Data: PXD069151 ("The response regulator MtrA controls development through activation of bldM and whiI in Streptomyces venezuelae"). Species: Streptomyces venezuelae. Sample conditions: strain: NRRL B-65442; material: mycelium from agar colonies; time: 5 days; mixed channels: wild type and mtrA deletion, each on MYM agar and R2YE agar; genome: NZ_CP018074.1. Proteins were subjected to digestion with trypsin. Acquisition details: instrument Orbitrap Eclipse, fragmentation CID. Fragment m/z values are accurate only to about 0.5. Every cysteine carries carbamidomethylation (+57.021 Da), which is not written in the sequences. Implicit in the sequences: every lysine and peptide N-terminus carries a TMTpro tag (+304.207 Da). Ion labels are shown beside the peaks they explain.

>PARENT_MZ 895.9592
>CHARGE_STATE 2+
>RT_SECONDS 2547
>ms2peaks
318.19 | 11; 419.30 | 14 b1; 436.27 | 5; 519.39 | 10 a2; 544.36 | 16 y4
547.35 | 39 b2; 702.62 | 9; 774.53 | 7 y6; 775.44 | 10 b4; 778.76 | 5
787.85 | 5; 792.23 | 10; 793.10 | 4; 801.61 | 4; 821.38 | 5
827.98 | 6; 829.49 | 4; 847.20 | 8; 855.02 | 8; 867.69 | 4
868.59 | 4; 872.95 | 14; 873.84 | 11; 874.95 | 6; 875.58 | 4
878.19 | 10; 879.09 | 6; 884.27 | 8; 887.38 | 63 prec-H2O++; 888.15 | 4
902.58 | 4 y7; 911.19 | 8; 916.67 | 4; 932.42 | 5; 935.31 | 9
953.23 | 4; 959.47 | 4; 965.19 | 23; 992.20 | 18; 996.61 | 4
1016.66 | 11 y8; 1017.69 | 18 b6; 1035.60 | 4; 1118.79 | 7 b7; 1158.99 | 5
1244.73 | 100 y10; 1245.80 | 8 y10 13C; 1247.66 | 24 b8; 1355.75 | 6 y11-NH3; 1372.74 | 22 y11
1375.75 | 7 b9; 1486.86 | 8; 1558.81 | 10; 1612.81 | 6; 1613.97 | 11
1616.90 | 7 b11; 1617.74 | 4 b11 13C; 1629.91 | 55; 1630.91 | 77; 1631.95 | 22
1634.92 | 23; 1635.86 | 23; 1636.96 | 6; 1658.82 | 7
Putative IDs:
1. NQPMNQTEQQLR (high, 99%)
Modifications: only the fixed ones; Formula: C67[13C]7H124N22[15N]2O25S; Theoretical neutral mass: 1789.9066 Da; Precursor error: -1.5 ppm; Intensity explained: 43%; Bonds covered: 9 of 11; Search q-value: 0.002; Observed mass: 1789.904 Da